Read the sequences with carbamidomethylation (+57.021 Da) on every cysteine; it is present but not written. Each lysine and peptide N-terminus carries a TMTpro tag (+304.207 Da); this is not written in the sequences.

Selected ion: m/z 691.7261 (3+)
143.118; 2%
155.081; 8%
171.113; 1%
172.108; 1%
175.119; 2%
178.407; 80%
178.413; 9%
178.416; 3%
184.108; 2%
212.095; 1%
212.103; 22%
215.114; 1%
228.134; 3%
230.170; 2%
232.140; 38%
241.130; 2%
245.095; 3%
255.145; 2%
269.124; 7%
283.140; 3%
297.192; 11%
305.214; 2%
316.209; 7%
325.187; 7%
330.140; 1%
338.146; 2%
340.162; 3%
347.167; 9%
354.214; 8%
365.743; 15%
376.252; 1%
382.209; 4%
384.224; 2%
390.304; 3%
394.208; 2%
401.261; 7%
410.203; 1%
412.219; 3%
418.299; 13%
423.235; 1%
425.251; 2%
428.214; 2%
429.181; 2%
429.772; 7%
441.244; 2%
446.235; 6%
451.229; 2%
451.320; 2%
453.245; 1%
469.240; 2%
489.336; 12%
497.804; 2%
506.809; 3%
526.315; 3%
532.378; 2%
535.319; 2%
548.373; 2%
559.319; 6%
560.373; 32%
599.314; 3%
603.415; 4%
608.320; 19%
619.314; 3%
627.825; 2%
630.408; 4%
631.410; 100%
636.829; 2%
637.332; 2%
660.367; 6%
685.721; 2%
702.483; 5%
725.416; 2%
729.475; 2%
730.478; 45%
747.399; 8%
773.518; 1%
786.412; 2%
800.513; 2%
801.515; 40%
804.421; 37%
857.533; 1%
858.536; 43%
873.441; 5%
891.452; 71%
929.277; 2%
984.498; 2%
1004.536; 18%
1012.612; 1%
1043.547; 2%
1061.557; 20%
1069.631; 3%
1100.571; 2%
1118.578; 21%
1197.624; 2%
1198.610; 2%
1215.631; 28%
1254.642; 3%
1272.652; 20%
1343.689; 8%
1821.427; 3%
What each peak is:
175.119 → y1
232.140 → y2
347.167 → y3
446.235 → y4
559.319 → y5
660.367 → y6
747.399 → y7
804.421 → y8
891.452 → y9
1004.536 → y10
1061.557 → y11
1118.578 → y12
1215.631 → y13
608.320 → y13(2+)
1272.652 → y14
636.829 → y14(2+)
1343.689 → y15
418.299 → b1
489.336 → b2
560.373 → b3
631.410 → b4
730.478 → b5
801.515 → b6
858.536 → b7
1012.612 → b9
1069.631 → b10
215.114 → y2-17
330.140 → y3-17
786.412 → y8-18
873.441 → y9-18
1043.547 → y11-18
1100.571 → y12-18
1197.624 → y13-18
1198.610 → y13-17
599.314 → y13-18(2+)
1254.642 → y14-18
627.825 → y14-18(2+)
390.304 → a1
532.378 → a3
603.415 → a4
702.483 → a5
773.518 → a6
685.721 → prec-18(3+)
143.118 → AV-28 internal
155.081 → GP internal
171.113 → AV internal
212.103 → GPG internal
228.134 → VAG internal
269.124 → GPGG internal
283.140 → AGPG internal
325.187 → VAGP internal
412.219 → PGGLS internal
469.240 → PGGLSG internal
305.214 → whole tag
637.332 → y14(2+) isotope
Proposed sequence: LAAAVAGPGGLSGSTLVDGR
Match confidence: secure, 99%
Elemental formula: C83[13C]7H154N24[15N]2O29
Calculated mass: 2072.1551 Da
Error: +0.7 ppm
Backbone bonds with an ion: 19 of 19
Protein: Ubiquitin carboxyl-terminal hydrolase 24 (USP24, Q9UPU5)
Position in protein: 682-701
Taxon: Homo sapiens
Observed mass: 2072.156 Da
Order taken from the database: none

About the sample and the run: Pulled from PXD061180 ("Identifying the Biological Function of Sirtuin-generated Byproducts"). The sample was taken from Homo sapiens. Sample details: strain: HCT116; material: cell lysate; extract: soluble fraction after 48-58 °C heat gradient; multiplexed treatments: water control, O-acetyl-ADP-ribose, ADP-ribose, nicotinamide, NAD, AMP (1 mM each). The digest was prepared with trypsin. How were the spectra acquired? On Orbitrap Fusion Lumos, using HCD.